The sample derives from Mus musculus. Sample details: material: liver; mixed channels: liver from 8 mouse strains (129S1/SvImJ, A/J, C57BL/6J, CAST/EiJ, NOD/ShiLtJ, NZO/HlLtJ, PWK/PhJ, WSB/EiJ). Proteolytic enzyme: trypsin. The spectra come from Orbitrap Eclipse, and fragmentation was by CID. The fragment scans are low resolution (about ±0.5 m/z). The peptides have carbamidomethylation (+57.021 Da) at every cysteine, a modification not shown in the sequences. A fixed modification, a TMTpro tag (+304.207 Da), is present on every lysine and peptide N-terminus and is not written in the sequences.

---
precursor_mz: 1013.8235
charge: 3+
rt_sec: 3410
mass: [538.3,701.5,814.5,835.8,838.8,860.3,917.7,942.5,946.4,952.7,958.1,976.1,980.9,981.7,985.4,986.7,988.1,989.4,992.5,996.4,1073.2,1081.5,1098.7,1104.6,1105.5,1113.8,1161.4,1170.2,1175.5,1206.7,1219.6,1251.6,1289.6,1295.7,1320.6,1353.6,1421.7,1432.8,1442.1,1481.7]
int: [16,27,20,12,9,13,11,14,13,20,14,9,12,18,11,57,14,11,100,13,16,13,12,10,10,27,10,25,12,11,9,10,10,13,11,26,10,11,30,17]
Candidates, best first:
- EQEM[Oxidation]GDDLDQHTNTYQIYSK (confidence 99%)
PTMs: oxidation on M4 | Molecular formula: C117[13C]14H201N29[15N]4O47S | Calculated monoisotopic mass: 3038.4424 Da | Mass error: +2.0 ppm | Intensity explained: 55% | Backbone bonds with an ion: 12 of 19 | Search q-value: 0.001 | From protein: Glycine N-acyltransferase-like protein (Gm4952, Q5FW57) | Residues: 61-80 | Species: Mus musculus | Precursor neutral mass: 3038.449 Da | Residues whose order the peaks leave open: E1-E3, M4-G5, L8-D9, T14-Y15, S19-K20
Assignments: 538.3 -> y2 +SK | 701.5 -> y3 +Y | 814.5 -> y4 +I | 942.5 -> y5 +Q | 1206.7 -> y7 +TY | 1320.6 -> y8 +N | 1421.7 -> y9 +T | 958.1 -> y13^2+ | 1073.2 -> y15^2+ +DD | 1175.5 -> y17^2+ +M[Oxidation]G | 1353.6 -> b9 | 1481.7 -> b10 +Q | 860.3 -> b12^2+ +HT | 917.7 -> b13^2+ +N | 1113.8 -> b16^2+ +TYQ | 1170.2 -> b17^2+ +I | 1251.6 -> b18^2+ +Y | 992.5 -> b6-18 | 1104.6 -> b16-18^2+